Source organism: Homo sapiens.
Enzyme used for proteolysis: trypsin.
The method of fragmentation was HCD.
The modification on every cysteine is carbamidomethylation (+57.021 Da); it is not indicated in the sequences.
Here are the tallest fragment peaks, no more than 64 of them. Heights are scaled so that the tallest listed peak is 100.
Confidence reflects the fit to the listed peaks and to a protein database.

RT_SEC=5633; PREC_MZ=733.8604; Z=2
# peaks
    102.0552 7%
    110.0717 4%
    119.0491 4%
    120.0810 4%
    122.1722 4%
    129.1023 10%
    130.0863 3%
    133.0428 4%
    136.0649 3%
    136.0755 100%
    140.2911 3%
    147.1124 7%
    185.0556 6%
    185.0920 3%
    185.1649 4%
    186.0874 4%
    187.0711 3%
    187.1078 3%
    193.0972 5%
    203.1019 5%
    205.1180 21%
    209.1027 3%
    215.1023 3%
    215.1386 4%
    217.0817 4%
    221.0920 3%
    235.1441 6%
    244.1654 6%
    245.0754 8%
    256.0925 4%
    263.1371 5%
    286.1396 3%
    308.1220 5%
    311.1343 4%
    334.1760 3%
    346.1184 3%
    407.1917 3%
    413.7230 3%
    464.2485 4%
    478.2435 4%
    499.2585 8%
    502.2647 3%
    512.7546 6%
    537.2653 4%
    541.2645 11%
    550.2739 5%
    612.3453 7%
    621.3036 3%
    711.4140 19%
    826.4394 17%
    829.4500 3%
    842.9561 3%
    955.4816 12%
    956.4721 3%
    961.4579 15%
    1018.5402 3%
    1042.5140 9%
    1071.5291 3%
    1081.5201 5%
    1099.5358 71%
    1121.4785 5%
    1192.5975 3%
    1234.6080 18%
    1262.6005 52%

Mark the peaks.
- 205.1180: y2 +VS
- 499.2585: b5
- 612.3453: b6 +L
- 711.4140: b7 +V
- 826.4394: b8 +D
- 413.7230: b8++
- 955.4816: b9 +E
- 478.2435: b9++
- 1042.5140: b10 +S
- 1099.5358: b11 +G
- 550.2739: b11++
- 1262.6005: b12 +Y
- 187.1078: y2-H2O
- 407.1917: y4-H2O
- 512.7546: b10-H2O++
- 1081.5201: b11-H2O
- 541.2645: b11-H2O++
- 1234.6080: a12
- 193.0972: GY-CO internal
- 215.1023: VD internal
- 217.0817: ES internal
- 221.0920: GY internal
- 235.1441: YV-CO internal
- 245.0754: DE internal
- 263.1371: YV internal
- 308.1220: SGY internal
- 102.0552: immonium E
- 136.0755: immonium Y

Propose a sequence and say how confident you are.
AGRVDLVDESGYVS
Chance of being right: 99%

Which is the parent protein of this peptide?
Tubulin polymerization-promoting protein (TPPP, O94811), residues 190 to 203.